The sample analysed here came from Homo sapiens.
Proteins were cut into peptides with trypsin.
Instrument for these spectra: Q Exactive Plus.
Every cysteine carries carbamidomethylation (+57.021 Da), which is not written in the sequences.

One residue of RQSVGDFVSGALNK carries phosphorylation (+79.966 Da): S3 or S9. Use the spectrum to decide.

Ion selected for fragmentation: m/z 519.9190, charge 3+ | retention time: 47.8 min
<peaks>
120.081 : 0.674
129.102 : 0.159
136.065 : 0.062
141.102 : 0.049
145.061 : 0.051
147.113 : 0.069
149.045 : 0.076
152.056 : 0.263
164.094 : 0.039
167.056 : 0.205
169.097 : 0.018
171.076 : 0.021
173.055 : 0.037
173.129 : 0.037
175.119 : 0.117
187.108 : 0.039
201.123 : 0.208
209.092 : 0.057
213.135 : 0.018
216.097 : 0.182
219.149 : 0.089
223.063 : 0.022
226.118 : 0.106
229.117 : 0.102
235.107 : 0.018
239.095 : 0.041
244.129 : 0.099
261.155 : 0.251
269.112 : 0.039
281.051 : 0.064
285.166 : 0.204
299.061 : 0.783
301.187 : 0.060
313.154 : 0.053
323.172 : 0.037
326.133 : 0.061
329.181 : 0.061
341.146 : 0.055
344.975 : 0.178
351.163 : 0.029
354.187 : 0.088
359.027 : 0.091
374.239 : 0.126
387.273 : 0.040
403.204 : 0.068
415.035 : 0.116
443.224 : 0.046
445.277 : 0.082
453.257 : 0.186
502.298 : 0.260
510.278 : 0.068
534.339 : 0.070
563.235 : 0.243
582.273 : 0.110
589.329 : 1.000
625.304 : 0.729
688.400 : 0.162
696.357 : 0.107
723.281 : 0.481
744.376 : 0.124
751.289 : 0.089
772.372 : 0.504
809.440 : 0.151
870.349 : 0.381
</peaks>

It is on S3, making the peptide RQS[+79.9663]VGDFVSGALNK. y6 at 589.329, b6 at 723.281 and b7 at 870.349 can be explained by S3 but not by S9.

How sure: confident
Peaks accounted for:
* 147.113 = y1
* 261.155 = y2
* 374.239 = y3
* 445.277 = y4
* 502.298 = y5
* 589.329 = y6
* 688.400 = y7
* 285.166 = b2
* 723.281 = b6
* 870.349 = b7
* 129.102 = y1-H2O
* 244.129 = y2-NH3
* 354.187 = b3-H3PO4
* 453.257 = b4-H3PO4
* 510.278 = b5-H3PO4
* 625.304 = b6-H3PO4
* 313.154 = b6-H3PO4²⁺
* 772.372 = b7-H3PO4
* 145.061 = int. SG
* 169.097 = int. VS-H2O
* 173.055 = int. GD
* 187.108 = int. VS
* 216.097 = int. SGA
* 329.181 = int. SGAL
* 120.081 = imm(F)